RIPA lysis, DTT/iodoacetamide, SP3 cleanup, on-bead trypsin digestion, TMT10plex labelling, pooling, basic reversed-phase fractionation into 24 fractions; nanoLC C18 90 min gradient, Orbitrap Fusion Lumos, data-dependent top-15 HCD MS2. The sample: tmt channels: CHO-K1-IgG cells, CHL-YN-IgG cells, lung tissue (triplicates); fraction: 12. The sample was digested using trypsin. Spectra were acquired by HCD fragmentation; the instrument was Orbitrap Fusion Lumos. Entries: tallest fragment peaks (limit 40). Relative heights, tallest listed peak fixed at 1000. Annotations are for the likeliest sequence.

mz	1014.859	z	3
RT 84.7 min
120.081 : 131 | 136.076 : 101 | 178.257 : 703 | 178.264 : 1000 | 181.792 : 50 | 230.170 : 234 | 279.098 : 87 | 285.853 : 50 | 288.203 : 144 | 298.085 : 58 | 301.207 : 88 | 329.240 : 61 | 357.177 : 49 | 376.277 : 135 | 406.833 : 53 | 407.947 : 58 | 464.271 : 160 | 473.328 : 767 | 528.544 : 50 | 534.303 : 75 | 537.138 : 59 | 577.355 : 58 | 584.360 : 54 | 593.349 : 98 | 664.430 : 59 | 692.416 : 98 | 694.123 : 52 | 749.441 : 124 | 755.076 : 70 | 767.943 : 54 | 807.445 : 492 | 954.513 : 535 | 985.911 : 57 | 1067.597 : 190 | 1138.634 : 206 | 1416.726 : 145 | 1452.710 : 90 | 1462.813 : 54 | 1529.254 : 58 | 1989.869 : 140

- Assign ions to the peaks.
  [(376.277, "y1 +K[TMT6plex]"), (473.328, "y2 +P"), (749.441, "y4 +FE"), (329.240, "b1 +[TMT6plex]-V"), (593.349, "b3 +TY"), (692.416, "b4 +V"), (807.445, "b5 +D"), (954.513, "b6 +F"), (1067.597, "b7 +L"), (1138.634, "b8 +A"), (1416.726, "b10 +YD"), (584.360, "y3-18"), (279.098, "YD internal"), (357.177, "LDQ internal"), (120.081, "immonium F"), (136.076, "immonium Y"), (230.170, "tag ion")]

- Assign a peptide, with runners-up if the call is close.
  [TMT6plex]-VTYVDFLAYDVLDQYQMFEPK[TMT6plex]
Reliability: very high, 99%

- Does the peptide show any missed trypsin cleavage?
  No.

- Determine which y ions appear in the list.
  y1, y2 and y4.

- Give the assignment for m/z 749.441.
  m/z 749.441 corresponds to y4, i.e. the last 4 residues (FEPK), charge 1+.

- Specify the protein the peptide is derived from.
  Glutathione S-transferase Mu 4 (H671_1g2857, A0A061IJC4), residues 411 to 431 (other genes whose proteins hold it: 1).